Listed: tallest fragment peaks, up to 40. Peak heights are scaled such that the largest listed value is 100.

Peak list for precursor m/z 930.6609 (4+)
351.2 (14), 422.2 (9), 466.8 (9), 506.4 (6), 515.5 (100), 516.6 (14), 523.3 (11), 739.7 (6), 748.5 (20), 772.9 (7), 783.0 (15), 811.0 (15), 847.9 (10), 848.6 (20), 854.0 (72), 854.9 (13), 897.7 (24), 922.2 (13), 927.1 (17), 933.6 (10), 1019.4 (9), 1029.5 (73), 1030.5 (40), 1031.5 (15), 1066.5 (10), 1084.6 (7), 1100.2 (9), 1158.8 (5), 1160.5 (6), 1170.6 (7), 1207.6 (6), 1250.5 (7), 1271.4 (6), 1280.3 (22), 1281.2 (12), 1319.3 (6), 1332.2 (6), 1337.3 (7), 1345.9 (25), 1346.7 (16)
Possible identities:
#1 VNHATPSAAYAHSADRDWYSDN[+0.9840]EMPPEALSQGCK (very low, 15%)
#2 VNHATPSAAYAHSADRDWYSDNEMPPEALSQGCK with an M+1 precursor (very low, 10%)
Precursor neutral mass: 3718.614 Da
Annotation under the best match:
* 466.8 = y9^2
* 1029.5 = y10
* 515.5 = y10^2
* 1160.5 = y11
* 1250.5 = y22^2
* 1319.3 = y23^2
* 1100.2 = y30^3
* 351.2 = b3
* 422.2 = b4
* 523.3 = b5
* 1158.8 = b21^2
* 772.9 = b21^3
* 1280.3 = b23^2
* 854.0 = b23^3
* 1337.3 = b24-H2O^2
* 1066.5 = b11-NH3 or y29^3
* 1345.9 = b24^2 or y24-H2O^2
* 1030.5 = y10 13C

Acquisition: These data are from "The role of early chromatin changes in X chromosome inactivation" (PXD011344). organism=Mus musculus. Sample conditions: strain: TX1072 female embryonic stem cell line or derived clone; material: embryonic stem cell nuclear extract; extract: anti-FLAG immunoprecipitation, on-bead digest. Peptides were produced with trypsin as the protease. Instrument and fragmentation method: Orbitrap Fusion, HCD. Fragment masses are of low resolution, good to about 0.5 m/z.